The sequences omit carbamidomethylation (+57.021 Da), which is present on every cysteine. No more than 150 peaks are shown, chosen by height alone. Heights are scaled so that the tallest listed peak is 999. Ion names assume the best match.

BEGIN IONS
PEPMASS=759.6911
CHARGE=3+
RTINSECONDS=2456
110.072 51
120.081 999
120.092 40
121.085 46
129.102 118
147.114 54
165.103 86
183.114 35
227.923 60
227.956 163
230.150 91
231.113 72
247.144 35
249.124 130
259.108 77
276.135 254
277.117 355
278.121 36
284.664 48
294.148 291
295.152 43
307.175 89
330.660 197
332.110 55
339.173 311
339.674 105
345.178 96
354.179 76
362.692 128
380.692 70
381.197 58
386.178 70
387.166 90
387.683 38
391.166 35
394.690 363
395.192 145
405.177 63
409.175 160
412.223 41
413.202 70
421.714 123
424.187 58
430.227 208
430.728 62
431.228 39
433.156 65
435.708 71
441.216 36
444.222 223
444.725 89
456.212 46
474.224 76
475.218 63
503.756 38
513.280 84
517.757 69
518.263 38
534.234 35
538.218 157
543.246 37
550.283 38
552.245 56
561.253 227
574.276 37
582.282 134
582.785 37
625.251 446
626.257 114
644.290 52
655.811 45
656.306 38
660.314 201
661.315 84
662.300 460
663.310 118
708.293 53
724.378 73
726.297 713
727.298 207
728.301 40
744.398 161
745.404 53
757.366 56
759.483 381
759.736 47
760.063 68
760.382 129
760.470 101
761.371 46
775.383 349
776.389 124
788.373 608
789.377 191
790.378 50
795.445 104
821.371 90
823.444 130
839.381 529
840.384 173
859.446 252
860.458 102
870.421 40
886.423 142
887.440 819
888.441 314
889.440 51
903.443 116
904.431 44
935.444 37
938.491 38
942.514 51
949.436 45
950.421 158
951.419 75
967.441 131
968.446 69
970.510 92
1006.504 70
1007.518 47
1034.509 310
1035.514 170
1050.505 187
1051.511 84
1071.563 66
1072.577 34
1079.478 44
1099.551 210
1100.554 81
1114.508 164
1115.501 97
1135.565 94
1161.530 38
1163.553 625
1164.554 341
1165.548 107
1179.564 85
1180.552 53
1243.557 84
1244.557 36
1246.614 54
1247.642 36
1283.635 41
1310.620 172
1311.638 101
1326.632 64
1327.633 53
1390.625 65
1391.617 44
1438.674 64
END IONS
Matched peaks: y1 147.114, y2 294.148, y3 409.175, y4 538.218, y5 625.251, y6 726.297, y7 839.381, y8 967.441, y9 1114.508, y10 1243.557, y11 1390.625, b4 513.280, b5 660.314, b5++ 330.660, b6 788.373, b6++ 394.690, b7 887.440, b7++ 444.222, b8 1034.509, b8++ 517.757, b9 1163.553, b9++ 582.282, b10 1310.620, b10++ 655.811, b11 1438.674, b14++ 870.421, y1-H2O 129.102, y2-CH4SO 230.150, y3-CH4SO 345.178, y3-H2O 391.166, y5-CH4SO 561.253, y6-CH4SO 662.300, y6-H2O 708.293, y7-CH4SO 775.383, y7-H2O 821.371, y8-CH4SO 903.443, y8-H2O 949.436, y8-NH3 950.421, y8-H2O++ 475.218, y9-CH4SO 1050.505, b6-CH4SO 724.378, b6-NH3++ 386.178, b7-CH4SO 823.444, b7-NH3++ 435.708, b8-CH4SO 970.510, b9-CH4SO 1099.551, a6 760.382, a7 859.446, a9 1135.565, int(VF) 247.144, int(FE-CO) 249.124, int(FE-H2O) 259.108, int(FQ) 276.135, int(FE) 277.117, int(SED) 332.110, int(EFQ-H2O) 387.166, int(EFQ) 405.177, int(FEF) 424.187, int(QLTS) 430.227, int(TSED) 433.156, int(EFQL) 518.263, int(FEFQ) 552.245, immonium F 120.081, immonium F 13C 121.085, int(FE) 13C 278.121, y2 13C 295.152, b6++ 13C 395.192, int(QLTS) 13C 431.228, b7++ 13C 444.725, b9++ 13C 582.785, y5 13C 626.257, b5 13C 661.315, y6 13C 727.298, y6 13C2 728.301, y7-CH4SO 13C 776.389, b6 13C 789.377, b6 13C2 790.378, y7 13C 840.384, b7 13C 888.441, b7 13C2 889.440, y8-NH3 13C 951.419, y8 13C 968.446, b8 13C 1035.514, y9-CH4SO 13C 1051.511, b9-CH4SO 13C 1100.554, b9 13C 1164.554, b9 13C2 1165.548, y10 13C 1244.557, y11 13C 1391.617
Proposed sequence: IRENM(+15.99)QVFEFQLTSEDM(+15.99)K, very strong, 99%
Elemental formula: C97H153N25O34S2; Explained intensity: 77%; Cleavages seen: 14 of 17; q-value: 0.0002; Protein: Aldo-keto reductase family 1 member C1 homolog isoform X1 (LOC101719086, A0AAX6PTS7); Protein positions: 284-301; Organism: Heterocephalus glaber; Neutral mass: 2276.051 Da; Stretches of unproven order: I1-N4

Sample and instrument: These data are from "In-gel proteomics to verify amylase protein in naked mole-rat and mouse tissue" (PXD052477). Organisms in this study: Mus musculus and Heterocephalus glaber. The digestion used trypsin. Spectra were acquired by HCD fragmentation; the instrument was Orbitrap Exploris 480.